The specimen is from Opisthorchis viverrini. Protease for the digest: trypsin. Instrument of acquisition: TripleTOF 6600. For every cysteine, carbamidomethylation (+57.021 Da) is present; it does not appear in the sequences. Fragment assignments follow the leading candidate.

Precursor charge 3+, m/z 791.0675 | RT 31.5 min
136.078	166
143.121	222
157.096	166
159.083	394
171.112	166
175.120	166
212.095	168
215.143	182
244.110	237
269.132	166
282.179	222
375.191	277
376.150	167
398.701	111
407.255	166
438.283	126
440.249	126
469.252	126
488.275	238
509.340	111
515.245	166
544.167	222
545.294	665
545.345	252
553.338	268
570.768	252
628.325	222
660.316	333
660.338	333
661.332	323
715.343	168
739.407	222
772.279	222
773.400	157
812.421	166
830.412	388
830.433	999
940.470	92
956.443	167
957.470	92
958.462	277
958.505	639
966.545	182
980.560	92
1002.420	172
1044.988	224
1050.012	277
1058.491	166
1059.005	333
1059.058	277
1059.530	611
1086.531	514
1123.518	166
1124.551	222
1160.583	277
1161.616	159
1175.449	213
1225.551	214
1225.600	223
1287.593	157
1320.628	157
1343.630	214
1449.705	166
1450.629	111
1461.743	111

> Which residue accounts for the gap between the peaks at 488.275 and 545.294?
The difference is 57.019, which corresponds to glycine (G), residue mass 57.021.

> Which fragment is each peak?
y1 (175.12) | y3 (375.19) | y4 (488.28) | y5 (545.29) | y6 (660.34) | y7 (773.40) | y8 (830.43) | y9 (958.51) | y10 (1059.53) | y11 (1160.58) | y12 (1320.63) | b2 (157.10) | y8-H2O (812.42) | y9-H2O (940.47) | y20-NH3^2 (1050.01) | PLA internal (282.18) | PLAGT internal (440.25)

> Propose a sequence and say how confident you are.
GVVPLAGTLNECTTQGLDGLAER, very strong

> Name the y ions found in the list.
y1, y3, y4, y5, y6, y7, y8, y9, y10, y11 and y12.